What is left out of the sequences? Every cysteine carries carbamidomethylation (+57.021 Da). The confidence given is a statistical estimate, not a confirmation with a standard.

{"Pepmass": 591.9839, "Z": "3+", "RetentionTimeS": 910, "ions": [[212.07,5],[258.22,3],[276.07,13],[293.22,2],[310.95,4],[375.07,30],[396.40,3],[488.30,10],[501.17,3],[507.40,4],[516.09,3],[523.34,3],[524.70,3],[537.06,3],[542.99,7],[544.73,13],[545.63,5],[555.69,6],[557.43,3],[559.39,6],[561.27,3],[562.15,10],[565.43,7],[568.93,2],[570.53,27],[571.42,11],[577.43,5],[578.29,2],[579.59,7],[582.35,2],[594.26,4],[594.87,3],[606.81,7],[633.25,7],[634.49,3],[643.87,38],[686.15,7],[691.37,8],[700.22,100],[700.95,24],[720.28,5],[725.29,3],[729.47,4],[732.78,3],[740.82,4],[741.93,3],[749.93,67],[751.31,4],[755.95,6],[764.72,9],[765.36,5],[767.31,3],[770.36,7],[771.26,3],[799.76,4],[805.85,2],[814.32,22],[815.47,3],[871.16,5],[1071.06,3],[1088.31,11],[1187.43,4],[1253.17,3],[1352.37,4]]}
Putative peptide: M(ox)KVIVVGCTHAGTSAVK (99%)
Modified residues: oxidation on M1
Monoisotopic mass: 1772.9277 Da
Intensity explained: 62%
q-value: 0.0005
Protein match: NADPH-dependent 2,4-dienoyl-CoA reductase/sulfur reductase-like enzyme (C8U37_10186, A0A2T5IR02)
Protein positions: 1-17
Organism: Trichococcus patagoniensis
Order taken from the database: M1-K2, C8-T9, G12-S14, V16-K17
Peaks accounted for: 276.07 (b2), 375.07 (b3), 488.30 (b4), 516.09 (y10++), 544.73 (y11++), 562.15 (y6), 594.26 (y12++), 606.81 (b11++), 633.25 (y7), 643.87 (y13++), 700.22 (y14++), 725.29 (b7-H2O), 729.47 (b14++), 749.93 (y15++), 764.72 (b15++), 770.36 (y8), 771.26 (y8 M+1), 814.32 (b16++ or y16++), 1088.31 (y11), 1187.43 (y12)

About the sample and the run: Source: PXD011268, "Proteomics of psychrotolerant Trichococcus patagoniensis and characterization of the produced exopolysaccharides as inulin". Sample origin: Trichococcus patagoniensis. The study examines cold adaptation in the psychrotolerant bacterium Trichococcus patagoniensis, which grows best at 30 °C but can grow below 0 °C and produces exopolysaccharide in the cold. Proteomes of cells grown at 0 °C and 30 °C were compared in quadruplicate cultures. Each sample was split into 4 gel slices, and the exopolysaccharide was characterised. Sample details: strain: DSM 18806T; material: cells; treatment: growth at 30 °C; extract: French press lysate, in-gel tryptic digest; fraction: gel slice b. Proteolysis: trypsin. Instrument and fragmentation method: LTQ Orbitrap, CID. MS2 resolution: low (0.5 m/z tolerance).